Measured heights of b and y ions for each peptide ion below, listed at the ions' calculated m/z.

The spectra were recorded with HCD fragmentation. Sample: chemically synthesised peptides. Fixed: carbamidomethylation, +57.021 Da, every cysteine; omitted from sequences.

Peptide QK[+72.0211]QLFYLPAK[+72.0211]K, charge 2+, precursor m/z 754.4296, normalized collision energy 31
147.113:100 y1; 329.182:62 b2; 347.229:67 y2; 359.200:12 b5 2+
418.266:10 y3; 457.241:10 b3; 497.274:1 b7 2+; 515.319:99 y4
526.313:3 y8 2+; 590.342:8 y9 2+; 628.403:29 y5; 690.400:2 y10 2+
717.393:1 b5; 791.466:29 y6; 880.456:10 b6; 938.535:12 y7
993.540:2 b7; 1051.619:16 y8; 1161.630:1 b9; 1179.677:19 y9

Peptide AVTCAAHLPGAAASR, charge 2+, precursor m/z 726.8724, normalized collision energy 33
171.113:7 b2; 175.119:100 y1; 262.151:21 y2; 315.172:10 y7 2+
333.188:27 y3; 404.225:24 y4; 475.262:13 y5; 532.284:11 y6
711.324:11 b7; 950.517:9 y10

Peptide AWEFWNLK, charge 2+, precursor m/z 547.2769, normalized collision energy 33
147.113:41 y1; 258.124:84 b2; 260.197:23 y2; 374.240:36 y3
387.166:9 b3; 560.319:40 y4; 707.388:60 y5; 836.430:100 y6
1022.509:5 y7

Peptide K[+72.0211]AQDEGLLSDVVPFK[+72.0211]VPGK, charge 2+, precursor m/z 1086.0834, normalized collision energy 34
147.113:48 y1; 204.134:21 y2; 272.160:33 b2; 301.187:100 y3
400.219:25 b3; 400.255:29 y4; 515.246:20 b4; 844.493:60 y7

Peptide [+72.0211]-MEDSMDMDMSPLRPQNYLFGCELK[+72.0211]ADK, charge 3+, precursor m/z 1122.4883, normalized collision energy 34
147.113:36 y1; 262.140:57 y2; 333.111:7 b2; 333.177:82 y3
533.293:100 y4; 646.377:42 y5; 775.420:17 y6; 935.450:14 y7
992.472:24 y8; 1529.730:8 y12

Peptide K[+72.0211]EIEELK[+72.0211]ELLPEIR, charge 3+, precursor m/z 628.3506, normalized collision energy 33
175.119:18 y1; 257.653:12 y4 2+; 288.203:37 y2; 330.166:30 b2
417.246:7 y3; 443.250:24 b3; 507.771:7 b7 2+; 514.298:100 y4
572.293:17 b4; 627.382:35 y5; 685.377:2 b10 2+; 701.335:21 b5
740.466:37 y6; 814.419:24 b6; 869.509:47 y7; 1014.535:5 b7
1069.625:6 y8; 1143.578:13 b8

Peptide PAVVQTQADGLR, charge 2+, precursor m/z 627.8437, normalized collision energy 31
169.097:100 b2; 175.119:47 y1; 268.166:84 b3; 288.203:5 y2
345.224:40 y3; 367.234:24 b4; 460.251:9 y4; 494.265:2 y9 2+
495.293:3 b5; 531.289:10 y5; 579.317:4 y11 2+; 596.340:1 b6
659.347:18 y6; 760.395:32 y7; 888.453:64 y8; 967.484:1 b10
987.522:84 y9; 1080.568:2 b11; 1086.590:17 y10; 1157.627:17 y11

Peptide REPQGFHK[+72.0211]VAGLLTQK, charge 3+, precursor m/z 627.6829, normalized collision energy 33
147.113:24 y1; 256.135:2 b4 2+; 275.171:11 y2; 286.151:2 b2
376.219:22 y3; 415.261:2 y8 2+; 426.709:26 b7 2+; 489.303:6 y4
511.262:7 b4; 515.319:3 y9 2+; 526.767:100 b8 2+; 568.284:16 b5
576.301:52 b9 2+; 583.848:15 y10 2+; 602.387:3 y5; 611.820:28 b10 2+
640.331:100 b11 2+; 659.409:15 y6; 696.873:52 b12 2+; 715.352:47 b6
730.446:39 y7; 753.415:15 b13 2+; 803.939:4 b14 2+; 829.514:34 y8
852.411:40 b7; 1029.630:16 y9; 1052.527:6 b8; 1151.596:5 b9
1166.689:4 y10; 1222.633:2 b10

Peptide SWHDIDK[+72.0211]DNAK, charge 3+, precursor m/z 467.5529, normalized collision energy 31
147.113:100 y1; 218.150:22 y2; 224.114:1 y4 2+; 263.606:14 b4 2+
274.119:5 b2; 320.148:4 b5 2+; 324.172:21 y5 2+; 332.193:18 y3
377.661:2 b6 2+; 381.685:1 y6 2+; 411.178:14 b3; 447.220:45 y4
477.719:1 b7 2+; 526.204:41 b4; 564.270:11 y9 2+; 639.289:16 b5
647.336:27 y5; 657.310:12 y10 2+; 754.315:19 b6; 762.363:23 y6
875.447:2 y7; 954.432:3 b7; 990.474:2 y8

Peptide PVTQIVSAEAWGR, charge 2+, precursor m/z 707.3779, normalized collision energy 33
175.119:31 y1; 197.128:53 b2; 232.140:10 y2; 298.176:23 b3
418.220:7 y3; 426.235:30 b4; 489.257:20 y4; 539.319:14 b5
618.299:9 y5; 689.337:12 y6; 776.369:68 y7; 875.437:100 y8
988.521:64 y9; 1116.580:27 y10; 1217.627:67 y11; 1316.696:7 y12

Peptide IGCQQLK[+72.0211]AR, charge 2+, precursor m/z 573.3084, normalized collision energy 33
171.113:16 b2; 175.119:29 y1; 246.156:49 y2; 280.182:1 y4 2+
408.240:3 y6 2+; 446.272:75 y3; 516.766:18 y8 2+; 559.356:84 y4
587.261:4 b5; 687.415:100 y5; 815.473:98 y6; 1032.526:31 y8

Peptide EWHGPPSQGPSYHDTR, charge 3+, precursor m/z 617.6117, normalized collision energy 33
175.119:10 y1; 227.098:3 b3 2+; 264.630:12 y4 2+; 276.167:100 y2
316.129:2 b2; 346.162:5 y5 2+; 352.661:1 b6 2+; 389.678:2 y6 2+
391.194:11 y3; 438.204:18 y7 2+; 453.188:24 b3; 466.715:15 y8 2+
510.210:12 b4; 528.253:23 y4; 530.744:2 y9 2+; 574.260:2 y10 2+
607.262:5 b5; 622.786:10 y11 2+; 671.313:36 y12 2+; 691.316:24 y5
699.823:14 y13 2+; 768.353:6 y14 2+; 778.348:26 y6; 791.347:4 b7
875.401:32 y7; 919.406:3 b8; 932.422:48 y8; 976.427:8 b9
1060.481:6 y9; 1147.513:10 y10; 1244.565:27 y11; 1398.640:2 y13

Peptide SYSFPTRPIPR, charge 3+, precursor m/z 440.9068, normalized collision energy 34
175.119:12 y1; 241.658:1 y4 2+; 251.103:8 b2; 272.172:4 y2
319.708:1 y5 2+; 338.135:1 b3; 370.232:1 y6 2+; 385.256:1 y3
418.759:29 y7 2+; 420.206:1 b7 2+; 482.309:18 y4; 492.293:13 y8 2+
535.809:100 y9 2+; 617.341:6 y10 2+; 739.457:1 y6; 836.510:3 y7